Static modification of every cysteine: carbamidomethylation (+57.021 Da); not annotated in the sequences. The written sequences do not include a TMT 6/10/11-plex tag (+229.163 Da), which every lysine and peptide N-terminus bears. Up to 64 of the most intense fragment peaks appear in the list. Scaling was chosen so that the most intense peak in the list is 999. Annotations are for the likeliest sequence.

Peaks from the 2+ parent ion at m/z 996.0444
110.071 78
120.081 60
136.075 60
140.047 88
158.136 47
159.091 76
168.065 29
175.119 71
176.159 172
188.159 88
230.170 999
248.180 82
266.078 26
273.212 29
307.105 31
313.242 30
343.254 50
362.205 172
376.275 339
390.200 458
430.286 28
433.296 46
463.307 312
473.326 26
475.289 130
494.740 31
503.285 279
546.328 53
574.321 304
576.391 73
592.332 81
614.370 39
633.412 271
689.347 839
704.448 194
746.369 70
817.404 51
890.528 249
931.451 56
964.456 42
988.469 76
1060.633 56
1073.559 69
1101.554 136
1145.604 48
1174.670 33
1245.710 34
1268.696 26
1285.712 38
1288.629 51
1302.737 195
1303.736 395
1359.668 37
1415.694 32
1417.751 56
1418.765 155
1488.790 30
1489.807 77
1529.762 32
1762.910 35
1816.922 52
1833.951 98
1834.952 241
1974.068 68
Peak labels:
376.28,y1 +K
463.31,y2 +S
576.39,y3 +L
633.41,y4 +G
704.45,y5 +A
890.53,y6 +W
1060.63,y8 +GI
1174.67,y9 +N
1245.71,y10 +A
1302.74,y11 +G
1417.75,y12 +N(deam)
1488.79,y13 +A
390.20,b1 +C
503.29,b2 +L
574.32,b3 +A
689.35,b4 +N(deam)
746.37,b5 +G
817.40,b6 +A
931.45,b7 +N
988.47,b8 +G
1101.55,b9 +I
1415.69,b12 +WAG
1285.71,y11-NH3
362.21,a1
475.29,a2
546.33,a3
1073.56,a9
159.09,immonium W
230.17,tag ion
Match: CLAN(deam)GANGIWAGLSK
Est. probability: 99%
Formula: C82[13C]8H145N21[15N]2O25S | Theoretical neutral mass: 1990.0712 Da | Precursor error: +1.5 ppm | Bond coverage: 14 of 14 | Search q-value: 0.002 | Source protein: Uncharacterized protein (NEMVEDRAFT_v1g246312, A7SN52) | Residues: 266-280 | Observed mass: 1990.074 Da | Stretches of unproven order: none

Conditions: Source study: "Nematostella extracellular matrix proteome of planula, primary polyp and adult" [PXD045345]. The biological source of the sample is Nematostella vectensis. Digestion protease: trypsin. These spectra were measured on Q Exactive.